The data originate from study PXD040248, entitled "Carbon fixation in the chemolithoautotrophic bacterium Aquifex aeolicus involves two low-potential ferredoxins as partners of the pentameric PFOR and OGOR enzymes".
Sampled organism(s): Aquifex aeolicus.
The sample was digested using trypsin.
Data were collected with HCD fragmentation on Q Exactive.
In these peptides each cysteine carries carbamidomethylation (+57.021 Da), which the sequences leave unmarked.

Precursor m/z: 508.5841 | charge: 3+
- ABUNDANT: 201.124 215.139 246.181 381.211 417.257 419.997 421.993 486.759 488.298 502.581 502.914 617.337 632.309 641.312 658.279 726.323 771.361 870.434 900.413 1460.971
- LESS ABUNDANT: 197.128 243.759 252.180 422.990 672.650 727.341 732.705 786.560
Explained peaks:
m/z 215.139: a2
m/z 417.257: y3
m/z 488.298: y4
m/z 502.581: parent-H2O^3
m/z 502.914: parent-NH3^3
m/z 617.337: y5
m/z 632.309: y10-H2O^2
m/z 641.312: y10^2
m/z 726.323: b6-H2O
Assignment: EIEKEDYEANKR (prob. 0.90)
Modified residues: none
Elemental formula: C64H102N18O25
Monoisotopic mass: 1522.7264 Da
Precursor mass error: +2.7 ppm
Bond coverage: 4 of 11
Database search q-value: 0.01
Protein's organism: Aquifex aeolicus
Order taken from the database: E1-I2, E3-Y7, N10-R12